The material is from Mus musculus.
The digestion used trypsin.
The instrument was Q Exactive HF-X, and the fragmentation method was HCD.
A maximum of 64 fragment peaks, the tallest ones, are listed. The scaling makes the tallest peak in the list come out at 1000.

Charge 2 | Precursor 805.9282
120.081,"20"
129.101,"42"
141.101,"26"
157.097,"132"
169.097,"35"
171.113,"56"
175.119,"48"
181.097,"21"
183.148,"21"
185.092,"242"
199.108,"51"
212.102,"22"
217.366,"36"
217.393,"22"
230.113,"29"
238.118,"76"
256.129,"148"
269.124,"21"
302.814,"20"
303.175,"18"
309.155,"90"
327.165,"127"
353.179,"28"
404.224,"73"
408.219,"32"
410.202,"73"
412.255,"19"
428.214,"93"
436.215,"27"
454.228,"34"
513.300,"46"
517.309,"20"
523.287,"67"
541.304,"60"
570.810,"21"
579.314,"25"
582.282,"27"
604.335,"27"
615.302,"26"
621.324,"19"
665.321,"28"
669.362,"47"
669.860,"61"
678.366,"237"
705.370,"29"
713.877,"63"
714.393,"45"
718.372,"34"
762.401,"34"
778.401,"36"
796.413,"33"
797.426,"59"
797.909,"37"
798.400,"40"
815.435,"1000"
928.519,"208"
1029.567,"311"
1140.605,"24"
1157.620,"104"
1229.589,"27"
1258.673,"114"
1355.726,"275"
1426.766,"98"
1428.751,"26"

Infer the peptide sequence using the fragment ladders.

The neutral mass is 1609.842 Da for the 2+ precursor at m/z 805.9282.

y ions read from the C-terminal end; the starting point is water plus a proton (19.018):
y1 175.119: +156.101 = R
y2 303.175: +128.056 = Q
y3 404.224: +101.049 = T
y4 517.309: +113.085 = L/I
y5 604.335: +87.026 = S
y6 718.372: +114.037 = N
y7 815.435: +97.063 = P
y8 928.519: +113.084 = L/I
y9 1029.567: +101.048 = T
y10 1157.620: +128.053 = Q
y11 1258.673: +101.053 = T
y12 1355.726: +97.053 = P
y13 1426.766: +71.040 = A
Taking the last y ion from MH+ leaves 184.08 = a mass that would fit P + S

b series read N-terminus first; origin at a proton (1.007):
b2 185.092: +184.085 = a mass that would fit P + S
b3 256.129: +71.037 = A
b4 353.179: +97.050 = P
b5 454.228: +101.049 = T
b6 582.282: +128.054 = Q
b8 796.413: +214.131 = a mass that would fit L/I + T

What the steps support is (184.085 Da)APTQTLPNSLTQR; they leave the rest open. Mass does not tell L from I, so L stands for either.

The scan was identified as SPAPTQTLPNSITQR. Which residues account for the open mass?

- SP: calculated 184.085, observed 184.085
Whole peptide: calculated 1609.842 Da, measured 1609.842.

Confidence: 0.99
Peak annotations:
175.119,y1+
303.175,y2+
404.224,y3+
517.309,y4+
604.335,y5+
718.372,y6+
815.435,y7+
408.219,y7++
928.519,y8+
1029.567,y9+
1157.620,y10+
579.314,y10++
1258.673,y11+
1355.726,y12+
678.366,y12++
1426.766,y13+
713.877,y13++
762.401,y14++
185.092,b2+
256.129,b3+
353.179,b4+
454.228,b5+
582.282,b6+
796.413,b8+
798.400,y7-NH3+
1140.605,y10-NH3+
570.810,y10-NH3++
621.324,y11-NH3++
669.362,y12-H2O++
669.860,y12-NH3++
705.370,y13-NH3++
238.118,b3-H2O+
436.215,b5-H2O+
665.321,b7-H2O+
778.401,b8-H2O+
157.097,a2+
797.426,parent-NH3++
141.101,int PA-CO
169.097,int PA
171.113,int PT-CO
181.097,int PT-H2O
199.108,int PT
212.102,int PN
230.113,int TQ
309.155,int PTQ-H2O
327.165,int PTQ
428.214,int PTQT